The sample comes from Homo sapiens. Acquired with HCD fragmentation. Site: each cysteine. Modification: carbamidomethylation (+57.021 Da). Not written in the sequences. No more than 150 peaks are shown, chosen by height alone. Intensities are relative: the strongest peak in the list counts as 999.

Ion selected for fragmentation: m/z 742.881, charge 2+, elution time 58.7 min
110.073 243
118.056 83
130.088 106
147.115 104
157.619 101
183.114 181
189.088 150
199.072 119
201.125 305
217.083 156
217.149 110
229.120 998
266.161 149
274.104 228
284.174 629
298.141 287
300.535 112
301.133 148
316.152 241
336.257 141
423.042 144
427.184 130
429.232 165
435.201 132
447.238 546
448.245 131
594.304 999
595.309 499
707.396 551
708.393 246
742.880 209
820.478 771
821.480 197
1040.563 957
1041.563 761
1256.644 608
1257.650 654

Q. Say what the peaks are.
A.
y4	594.304
b2	229.120
y8	1040.563
y6	820.478
y8 13C	1041.563
y10 13C	1257.650
y2	284.174
y10	1256.644
y5	707.396
y3	447.238
y4 13C	595.309
a2	201.125
b3-H2O	298.141
y5 13C	708.393
imm(H)	110.073
b3	316.152
int(SEG)	274.104
p 2+	742.880
y6 13C	821.480
int(SE)	217.083
int(SE-CO)	189.088
y2-H2O	266.161
int(YH)	301.133
y3 13C	448.245
b4-H2O	427.184
int(SE-H2O)	199.072
y1-NH3	130.088
y1	147.115

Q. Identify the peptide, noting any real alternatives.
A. LDSEGYLLFYHK [99%]

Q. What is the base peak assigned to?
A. What appears at m/z 594.304 is y4, namely the last 4 residues (FYHK), charge 1+.

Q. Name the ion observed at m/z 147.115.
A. The ion at m/z 147.115 is y1, corresponding to the last residue (K), charge 1+.